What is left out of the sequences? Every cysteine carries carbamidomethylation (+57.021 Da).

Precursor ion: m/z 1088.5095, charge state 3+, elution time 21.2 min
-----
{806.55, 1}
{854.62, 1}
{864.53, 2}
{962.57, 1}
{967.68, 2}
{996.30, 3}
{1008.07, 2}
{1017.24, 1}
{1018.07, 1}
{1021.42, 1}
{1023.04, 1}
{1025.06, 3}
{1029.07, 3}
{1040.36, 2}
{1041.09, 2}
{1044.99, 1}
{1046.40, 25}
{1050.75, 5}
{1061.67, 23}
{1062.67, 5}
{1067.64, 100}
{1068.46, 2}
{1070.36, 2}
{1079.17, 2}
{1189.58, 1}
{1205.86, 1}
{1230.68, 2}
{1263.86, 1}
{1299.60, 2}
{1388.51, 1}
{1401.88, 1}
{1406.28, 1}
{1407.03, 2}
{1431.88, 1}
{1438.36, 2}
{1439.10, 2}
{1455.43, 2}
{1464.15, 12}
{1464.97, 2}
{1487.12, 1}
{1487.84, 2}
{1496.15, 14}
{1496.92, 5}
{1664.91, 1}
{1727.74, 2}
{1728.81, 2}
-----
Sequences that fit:
- DVM[+15.9949]QNHLLQM[+31.9898]LCLVAMEKPASTNSDDVR (20%)
- DVMQNHLLQM[+31.9898]LCLVAM[+15.9949]EKPASTNSDDVR (15%)
- DVM[+31.9898]QNHLLQMLCLVAM[+15.9949]EKPASTNSDDVR (5%)
- another sequence or form (60%)
Measured neutral mass: 3262.507 Da
Peak annotations, assuming the first:
-----
{806.55, 1} <?>
{854.62, 1} <?>
{864.53, 2} <?>
{962.57, 1} <?>
{967.68, 2} <?>
{996.30, 3} <?>
{1008.07, 2} <?>
{1017.24, 1} <?>
{1018.07, 1} <?>
{1021.42, 1} <?>
{1023.04, 1} <?>
{1025.06, 3} <?>
{1029.07, 3} <b17-H2O 2+>
{1040.36, 2} <?>
{1041.09, 2} <?>
{1044.99, 1} <?>
{1046.40, 25} <?>
{1050.75, 5} <?>
{1061.67, 23} <y10>
{1062.67, 5} <y10 13C>
{1067.64, 100} <a9>
{1068.46, 2} <?>
{1070.36, 2} <?>
{1079.17, 2} <?>
{1189.58, 1} <?>
{1205.86, 1} <?>
{1230.68, 2} <?>
{1263.86, 1} <?>
{1299.60, 2} <?>
{1388.51, 1} <?>
{1401.88, 1} <?>
{1406.28, 1} <?>
{1407.03, 2} <?>
{1431.88, 1} <?>
{1438.36, 2} <?>
{1439.10, 2} <?>
{1455.43, 2} <?>
{1464.15, 12} <?>
{1464.97, 2} <?>
{1487.12, 1} <?>
{1487.84, 2} <?>
{1496.15, 14} <b26 2+>
{1496.92, 5} <?>
{1664.91, 1} <?>
{1727.74, 2} <?>
{1728.81, 2} <?>
-----

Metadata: The analysed material came from Homo sapiens. Conditions of this sample: strain: HEK293T; material: Flag-immunopurified G6PD from cells; genotype: G6PD site-specific acetyl-lysine K386; extract: in-gel trypsin digest of G6PD band. Proteolytic enzyme: trypsin. Setup: LTQ Orbitrap, CID. Low-resolution MS/MS; allow 0.5 m/z on fragment masses.